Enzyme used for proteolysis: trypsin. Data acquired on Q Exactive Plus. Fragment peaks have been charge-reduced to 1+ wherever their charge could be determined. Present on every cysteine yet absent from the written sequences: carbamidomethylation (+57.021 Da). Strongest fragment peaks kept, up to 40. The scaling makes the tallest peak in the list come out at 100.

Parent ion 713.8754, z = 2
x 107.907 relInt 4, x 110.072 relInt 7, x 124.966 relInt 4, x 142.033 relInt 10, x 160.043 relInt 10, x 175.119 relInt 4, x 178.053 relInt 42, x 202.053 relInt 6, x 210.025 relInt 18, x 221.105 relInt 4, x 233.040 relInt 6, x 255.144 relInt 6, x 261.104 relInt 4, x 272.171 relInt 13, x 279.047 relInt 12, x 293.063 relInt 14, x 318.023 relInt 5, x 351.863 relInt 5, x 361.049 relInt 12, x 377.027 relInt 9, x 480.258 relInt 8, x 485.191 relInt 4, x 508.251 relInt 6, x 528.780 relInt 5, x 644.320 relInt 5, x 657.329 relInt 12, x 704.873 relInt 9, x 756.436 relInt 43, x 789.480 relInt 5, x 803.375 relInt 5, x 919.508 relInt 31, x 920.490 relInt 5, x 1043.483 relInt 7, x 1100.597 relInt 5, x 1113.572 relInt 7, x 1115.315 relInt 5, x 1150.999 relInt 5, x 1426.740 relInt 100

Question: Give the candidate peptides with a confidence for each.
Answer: LAEGHYGSGVAIPR
Estimated probability: 0.99

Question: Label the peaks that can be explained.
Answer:
110.072 → H immonium
175.119 → y1
255.144 → y2-NH3
272.171 → y2
480.258 → a5
508.251 → b5
528.780 → y10²⁺
657.329 → y13²⁺
704.873 → precursor-H2O²⁺
756.436 → y8
919.508 → y9
1113.572 → y11
1426.740 → precursor

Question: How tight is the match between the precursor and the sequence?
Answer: Using the theoretical m/z of 713.8755, one obtains an error of -0.2 ppm.

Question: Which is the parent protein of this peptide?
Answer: Protein involved in gliding motility SprA (SAMN05444388_101261, A0A1M5G5I4), residues 2101 to 2114.

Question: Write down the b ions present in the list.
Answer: b5.

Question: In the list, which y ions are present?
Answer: y1, y2, y8, y9, y10, y11 and y13.